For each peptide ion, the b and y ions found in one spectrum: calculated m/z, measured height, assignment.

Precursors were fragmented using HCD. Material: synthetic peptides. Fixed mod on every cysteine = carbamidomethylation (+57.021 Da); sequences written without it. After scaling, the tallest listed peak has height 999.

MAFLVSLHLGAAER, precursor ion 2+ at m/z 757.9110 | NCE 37
<peaks>
mass 953.52 | ab 999 | annotation y9
mass 350.15 | ab 794 | annotation b3
mass 175.12 | ab 755 | annotation y1
mass 1052.58 | ab 676 | annotation y10
mass 753.40 | ab 569 | annotation y7
mass 203.08 | ab 559 | annotation b2
mass 616.34 | ab 420 | annotation y6
mass 503.26 | ab 312 | annotation y5
mass 866.48 | ab 252 | annotation y8
mass 1165.67 | ab 220 | annotation y11
mass 377.20 | ab 106 | annotation y7++
</peaks>

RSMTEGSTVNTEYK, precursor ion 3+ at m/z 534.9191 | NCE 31
<peaks>
mass 654.31 | ab 999 | annotation y5
mass 662.29 | ab 560 | annotation b6
mass 753.38 | ab 467 | annotation y6
mass 605.27 | ab 416 | annotation b5
mass 310.18 | ab 398 | annotation y2
mass 476.23 | ab 370 | annotation b4
mass 850.37 | ab 255 | annotation b8
mass 854.43 | ab 254 | annotation y7
mass 540.27 | ab 240 | annotation y4
mass 375.18 | ab 214 | annotation b3
mass 749.32 | ab 209 | annotation b7
mass 147.11 | ab 160 | annotation y1
mass 998.48 | ab 90 | annotation y9
mass 439.22 | ab 84 | annotation y3
mass 941.46 | ab 62 | annotation y8
mass 331.65 | ab 55 | annotation b6++
mass 303.14 | ab 46 | annotation b5++
mass 377.19 | ab 39 | annotation y6++
mass 949.44 | ab 39 | annotation b9
mass 244.14 | ab 28 | annotation b2
mass 427.72 | ab 15 | annotation y7++
mass 1127.52 | ab 13 | annotation y10
mass 647.29 | ab 12 | annotation b12++
mass 582.77 | ab 12 | annotation b11++
mass 327.66 | ab 10 | annotation y5++
</peaks>

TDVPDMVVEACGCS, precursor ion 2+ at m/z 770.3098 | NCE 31
<peaks>
mass 217.08 | ab 999 | annotation b2
mass 659.27 | ab 990 | annotation b6
mass 483.13 | ab 940 | annotation y4
mass 266.08 | ab 855 | annotation y2
mass 758.34 | ab 584 | annotation b7
mass 554.17 | ab 540 | annotation y5
mass 782.28 | ab 516 | annotation y7
mass 316.15 | ab 419 | annotation b3
mass 683.21 | ab 385 | annotation y6
mass 323.10 | ab 308 | annotation y3
mass 857.41 | ab 231 | annotation b8
mass 1224.47 | ab 165 | annotation y11
</peaks>

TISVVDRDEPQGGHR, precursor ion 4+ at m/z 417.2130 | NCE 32
<peaks>
mass 633.30 | ab 999 | annotation y11++
mass 426.22 | ab 334 | annotation y4
mass 175.12 | ab 220 | annotation y1
mass 583.77 | ab 218 | annotation y10++
mass 651.33 | ab 145 | annotation y6
mass 215.14 | ab 129 | annotation b2
mass 326.17 | ab 99 | annotation y6++
mass 726.35 | ab 89 | annotation y13++
mass 554.28 | ab 85 | annotation y5
mass 526.26 | ab 67 | annotation y9++
mass 369.20 | ab 54 | annotation y3
mass 682.84 | ab 52 | annotation y12++
mass 312.18 | ab 32 | annotation y2
mass 156.59 | ab 21 | annotation y2++
</peaks>

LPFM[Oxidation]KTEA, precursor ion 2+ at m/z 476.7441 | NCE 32
<peaks>
mass 420.20 | ab 999 | annotation y7++
mass 742.34 | ab 252 | annotation y6
mass 595.28 | ab 165 | annotation y5
mass 448.24 | ab 150 | annotation y4
mass 839.40 | ab 107 | annotation y7
mass 211.14 | ab 89 | annotation b2
mass 371.68 | ab 29 | annotation y6++
mass 320.15 | ab 22 | annotation y3
mass 505.25 | ab 21 | annotation b4
mass 633.34 | ab 14 | annotation b5
mass 219.10 | ab 14 | annotation y2
mass 432.22 | ab 11 | annotation b7++
mass 358.21 | ab 10 | annotation b3
mass 734.39 | ab 5 | annotation b6
mass 863.43 | ab 2 | annotation b7
</peaks>

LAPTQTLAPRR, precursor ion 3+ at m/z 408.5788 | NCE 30
<peaks>
mass 520.30 | ab 999 | annotation y9++
mass 471.78 | ab 839 | annotation y8++
mass 421.25 | ab 290 | annotation y7++
mass 185.13 | ab 133 | annotation b2
mass 175.12 | ab 118 | annotation y1
mass 555.82 | ab 115 | annotation y10++
mass 357.22 | ab 79 | annotation y6++
mass 713.44 | ab 52 | annotation y6
mass 428.27 | ab 52 | annotation y3
mass 499.31 | ab 49 | annotation y4
mass 612.39 | ab 26 | annotation y5
mass 841.50 | ab 21 | annotation y7
mass 331.22 | ab 20 | annotation y2
mass 942.55 | ab 17 | annotation y8
mass 306.70 | ab 10 | annotation y5++
mass 250.16 | ab 10 | annotation y4++
mass 214.64 | ab 9 | annotation y3++
mass 166.11 | ab 5 | annotation y2++
</peaks>

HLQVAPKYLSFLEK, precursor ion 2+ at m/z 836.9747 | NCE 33
<peaks>
mass 251.15 | ab 999 | annotation b2
mass 549.31 | ab 481 | annotation b5
mass 1124.64 | ab 431 | annotation y9
mass 478.28 | ab 334 | annotation b4
mass 1195.67 | ab 275 | annotation y10
mass 379.21 | ab 250 | annotation b3
mass 1422.80 | ab 201 | annotation y12
mass 1294.74 | ab 182 | annotation y11
mass 736.42 | ab 180 | annotation y6
mass 623.34 | ab 170 | annotation y5
mass 276.16 | ab 123 | annotation y2
mass 768.45 | ab 123 | annotation y13++
mass 147.11 | ab 113 | annotation y1
mass 899.49 | ab 110 | annotation y7
mass 389.24 | ab 109 | annotation y3
mass 536.31 | ab 75 | annotation y4
mass 642.86 | ab 54 | annotation b11++
mass 1535.88 | ab 52 | annotation y13
mass 711.90 | ab 42 | annotation y12++
mass 1284.71 | ab 35 | annotation b11
</peaks>

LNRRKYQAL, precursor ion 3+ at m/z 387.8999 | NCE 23
<peaks>
mass 515.80 | ab 999 | annotation b8++
mass 480.28 | ab 378 | annotation b7++
mass 132.10 | ab 277 | annotation y1
mass 524.80 | ab 259 | annotation y8++
mass 203.14 | ab 78 | annotation y2
mass 416.25 | ab 18 | annotation b6++
mass 334.72 | ab 16 | annotation b5++
</peaks>

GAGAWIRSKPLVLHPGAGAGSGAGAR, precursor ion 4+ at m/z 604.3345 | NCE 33
<peaks>
mass 464.73 | ab 999 | annotation y12++
mass 928.46 | ab 622 | annotation y12
mass 762.76 | ab 590 | annotation y24+++
mass 743.94 | ab 499 | annotation b14++
mass 575.29 | ab 363 | annotation y7
mass 129.07 | ab 331 | annotation b2
mass 431.24 | ab 313 | annotation y5
mass 186.09 | ab 292 | annotation b3
mass 703.35 | ab 276 | annotation y9
mass 720.07 | ab 209 | annotation y22+++
mass 831.41 | ab 209 | annotation y11
mass 590.34 | ab 195 | annotation b18+++
mass 774.39 | ab 183 | annotation y10
mass 927.52 | ab 180 | annotation b9
mass 496.61 | ab 165 | annotation y17+++
mass 257.12 | ab 153 | annotation b4
mass 175.12 | ab 148 | annotation y1
mass 533.26 | ab 142 | annotation y13++
mass 303.18 | ab 141 | annotation y3
mass 518.27 | ab 140 | annotation y6
mass 646.33 | ab 123 | annotation y8
mass 639.34 | ab 116 | annotation y15++
mass 374.21 | ab 94 | annotation y4
mass 547.65 | ab 93 | annotation b16+++
mass 695.88 | ab 90 | annotation y16++
mass 658.04 | ab 81 | annotation y21+++
mass 1065.52 | ab 65 | annotation y13
mass 571.33 | ab 64 | annotation b17+++
mass 743.75 | ab 58 | annotation y23+++
mass 443.20 | ab 54 | annotation b5
mass 589.80 | ab 48 | annotation y14++
mass 259.64 | ab 46 | annotation y6++
mass 464.26 | ab 40 | annotation b9++
mass 528.64 | ab 39 | annotation b15+++
mass 614.02 | ab 38 | annotation b19+++
mass 820.97 | ab 36 | annotation b16++
mass 416.21 | ab 34 | annotation y11++
mass 712.39 | ab 33 | annotation b7
mass 620.35 | ab 32 | annotation y20+++
mass 856.49 | ab 31 | annotation b17++
mass 556.29 | ab 26 | annotation b6
mass 633.02 | ab 25 | annotation b20+++
mass 512.79 | ab 22 | annotation b10++
mass 187.61 | ab 20 | annotation y4++
mass 352.18 | ab 15 | annotation y9++
mass 246.16 | ab 13 | annotation y2
</peaks>

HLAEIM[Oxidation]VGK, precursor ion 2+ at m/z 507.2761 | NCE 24
<peaks>
mass 763.40 | ab 999 | annotation y7
mass 251.15 | ab 764 | annotation b2
mass 876.49 | ab 322 | annotation y8
mass 204.13 | ab 115 | annotation y2
mass 810.42 | ab 115 | annotation b7
mass 711.35 | ab 98 | annotation b6
mass 692.36 | ab 96 | annotation y6
mass 867.44 | ab 77 | annotation b8
mass 356.18 | ab 70 | annotation b6++
mass 563.32 | ab 61 | annotation y5
mass 451.23 | ab 57 | annotation b4
mass 564.31 | ab 56 | annotation b5
mass 303.20 | ab 55 | annotation y3
mass 322.19 | ab 54 | annotation b3
mass 147.11 | ab 52 | annotation y1
mass 450.24 | ab 28 | annotation y4
mass 434.22 | ab 17 | annotation b8++
mass 405.71 | ab 14 | annotation b7++
mass 438.75 | ab 12 | annotation y8++
</peaks>

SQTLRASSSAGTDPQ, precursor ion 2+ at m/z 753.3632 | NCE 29
<peaks>
mass 244.13 | ab 999 | annotation y2
mass 1262.60 | ab 572 | annotation b13
mass 359.16 | ab 109 | annotation y3
mass 1147.57 | ab 75 | annotation b12
mass 147.08 | ab 71 | annotation y1
mass 989.50 | ab 61 | annotation b10
mass 744.40 | ab 31 | annotation b7
mass 918.46 | ab 30 | annotation b9
mass 1046.52 | ab 26 | annotation b11
mass 216.10 | ab 25 | annotation b2
mass 831.43 | ab 21 | annotation b8
mass 517.23 | ab 19 | annotation y5
mass 586.33 | ab 18 | annotation b5
mass 1290.63 | ab 15 | annotation y13
mass 657.37 | ab 13 | annotation b6
mass 588.26 | ab 13 | annotation y6
mass 631.80 | ab 11 | annotation b13++
mass 317.15 | ab 10 | annotation b3
mass 1076.50 | ab 7 | annotation y11
mass 680.33 | ab 6 | annotation b14++
mass 675.29 | ab 5 | annotation y7
mass 460.20 | ab 5 | annotation y4
mass 762.33 | ab 4 | annotation y8
mass 1189.58 | ab 4 | annotation y12
mass 523.76 | ab 3 | annotation b11++
mass 495.25 | ab 3 | annotation b10++
mass 574.29 | ab 2 | annotation b12++
mass 459.74 | ab 1 | annotation b9++
mass 920.40 | ab 1 | annotation y10
mass 430.23 | ab 1 | annotation b4
mass 849.36 | ab 1 | annotation y9
</peaks>

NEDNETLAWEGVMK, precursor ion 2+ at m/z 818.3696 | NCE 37
<peaks>
mass 434.24 | ab 999 | annotation y4
mass 244.09 | ab 923 | annotation b2
mass 278.15 | ab 922 | annotation y2
mass 820.40 | ab 688 | annotation y7
mass 749.37 | ab 609 | annotation y6
mass 147.11 | ab 553 | annotation y1
mass 563.29 | ab 499 | annotation y5
mass 1034.53 | ab 421 | annotation y9
mass 359.12 | ab 395 | annotation b3
mass 933.49 | ab 370 | annotation y8
mass 602.21 | ab 123 | annotation b5
mass 1163.58 | ab 90 | annotation y10
mass 377.22 | ab 89 | annotation y3
</peaks>